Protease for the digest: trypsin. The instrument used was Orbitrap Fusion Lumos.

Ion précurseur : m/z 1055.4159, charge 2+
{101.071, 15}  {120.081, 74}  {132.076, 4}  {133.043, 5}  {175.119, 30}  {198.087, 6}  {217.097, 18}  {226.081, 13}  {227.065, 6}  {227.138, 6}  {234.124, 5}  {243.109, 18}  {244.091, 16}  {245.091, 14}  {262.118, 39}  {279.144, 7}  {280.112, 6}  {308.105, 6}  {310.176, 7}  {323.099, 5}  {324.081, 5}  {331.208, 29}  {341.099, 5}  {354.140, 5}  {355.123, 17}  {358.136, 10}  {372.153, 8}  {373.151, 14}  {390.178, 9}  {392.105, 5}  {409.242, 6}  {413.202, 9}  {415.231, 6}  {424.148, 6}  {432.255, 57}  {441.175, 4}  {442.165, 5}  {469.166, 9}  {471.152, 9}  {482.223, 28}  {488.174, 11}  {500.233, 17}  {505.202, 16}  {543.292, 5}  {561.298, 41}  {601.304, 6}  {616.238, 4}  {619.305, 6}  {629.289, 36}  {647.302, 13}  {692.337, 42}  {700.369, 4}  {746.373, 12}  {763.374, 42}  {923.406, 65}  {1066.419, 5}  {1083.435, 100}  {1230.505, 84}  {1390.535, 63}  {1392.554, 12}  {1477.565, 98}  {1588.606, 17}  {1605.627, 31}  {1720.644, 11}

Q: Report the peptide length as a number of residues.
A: Residues: 17.

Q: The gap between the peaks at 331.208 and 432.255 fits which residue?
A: For a gap of 101.047, the match is threonine (T), with residue mass 101.048.

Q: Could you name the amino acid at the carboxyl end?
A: Arginine, R.

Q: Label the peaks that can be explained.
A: {"y9": 1083.435, "y12": 1477.565, "y10": 1230.505, "immonium F": 120.081, "y8": 923.406, "y11": 1390.535, "y4": 432.255, "y7": 763.374, "y6": 692.337, "y5": 561.298, "b2": 262.118, "y13": 1605.627, "y1": 175.119, "y3": 331.208, "int. NQ": 243.109, "y13-NH3": 1588.606, "b4": 505.202, "int. QD": 244.091, "immonium Q": 101.071, "b3-NH3": 373.151, "b2-NH3": 245.091, "b4-NH3": 488.174, "y14": 1720.644, "int. NQD": 358.136, "b3": 390.178, "int. QDQ": 372.153, "int. C[Carbamidomethyl]F": 308.105, "int. C[Carbamidomethyl]F-CO": 280.112, "y4-NH3": 415.231, "y9-NH3": 1066.419, "immonium C(cam)": 133.043, "y5-H2O": 543.292, "int. C[Carbamidomethyl]C[Carbamidomethyl]A": 392.105, "a2": 234.124, "b5-NH3": 616.238}

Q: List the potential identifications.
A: FNQDQSC[Carbamidomethyl]FC[Carbamidomethyl]C[Carbamidomethyl]AMETGVR
Estimated confidence: confident